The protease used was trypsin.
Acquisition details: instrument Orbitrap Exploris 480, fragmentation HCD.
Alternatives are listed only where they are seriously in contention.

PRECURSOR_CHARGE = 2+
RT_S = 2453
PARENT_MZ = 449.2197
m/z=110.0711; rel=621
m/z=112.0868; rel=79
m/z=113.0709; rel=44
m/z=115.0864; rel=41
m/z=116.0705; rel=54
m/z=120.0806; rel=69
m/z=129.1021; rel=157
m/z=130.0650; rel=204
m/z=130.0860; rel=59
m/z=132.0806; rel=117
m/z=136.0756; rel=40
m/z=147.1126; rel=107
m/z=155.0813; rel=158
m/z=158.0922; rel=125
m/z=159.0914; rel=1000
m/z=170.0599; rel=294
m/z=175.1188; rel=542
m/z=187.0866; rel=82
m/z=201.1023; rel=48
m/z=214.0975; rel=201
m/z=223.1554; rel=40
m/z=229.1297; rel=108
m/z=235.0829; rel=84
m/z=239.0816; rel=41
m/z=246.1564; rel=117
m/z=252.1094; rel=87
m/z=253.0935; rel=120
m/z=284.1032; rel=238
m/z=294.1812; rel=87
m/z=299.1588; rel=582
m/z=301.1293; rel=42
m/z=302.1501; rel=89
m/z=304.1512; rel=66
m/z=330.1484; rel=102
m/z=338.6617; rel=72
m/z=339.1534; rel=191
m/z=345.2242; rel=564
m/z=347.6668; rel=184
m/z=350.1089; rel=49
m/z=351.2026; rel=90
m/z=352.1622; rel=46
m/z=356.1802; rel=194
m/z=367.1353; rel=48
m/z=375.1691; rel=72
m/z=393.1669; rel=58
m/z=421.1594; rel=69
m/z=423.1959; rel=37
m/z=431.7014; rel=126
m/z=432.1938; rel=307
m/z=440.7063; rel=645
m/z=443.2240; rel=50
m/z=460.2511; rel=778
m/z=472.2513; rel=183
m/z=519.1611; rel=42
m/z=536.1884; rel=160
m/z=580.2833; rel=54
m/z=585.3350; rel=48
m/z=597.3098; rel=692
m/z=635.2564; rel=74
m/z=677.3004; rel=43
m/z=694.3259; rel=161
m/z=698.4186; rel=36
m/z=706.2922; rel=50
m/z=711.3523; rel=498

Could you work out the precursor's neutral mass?
The expression (m/z − 1.00728) × 2 evaluates to 896.425 Da.

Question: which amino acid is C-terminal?
That is arginine (R).

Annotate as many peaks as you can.
175.1188 y1 +R
246.1564 y2 +A
345.2242 y3 +V
460.2511 y4 +D
597.3098 y5 +H
299.1588 y5^2
711.3523 y6 +N
356.1802 y6^2
301.1293 b2 +WN
158.0922 y1-NH3
229.1297 y2-NH3
443.2240 y4-NH3
580.2833 y5-NH3
694.3259 y6-NH3
347.6668 y6-NH3^2
284.1032 b2-NH3
421.1594 b3-NH3
536.1884 b4-NH3
635.2564 b5-NH3
706.2922 b6-NH3
440.7063 p-NH3^2
252.1094 NH internal
253.0935 HD internal
352.1622 HDV internal
367.1353 NHD internal
423.1959 HDVA internal
110.0711 immonium H
112.0868 immonium R-NH3
159.0914 immonium W

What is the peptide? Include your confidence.
WNHDVAR
How sure: 99%
Could also be: none in contention

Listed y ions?
y1, y2, y3, y4, y5 and y6.

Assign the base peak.
The ion immonium W accounts for m/z 159.0914: the immonium ion of tryptophan.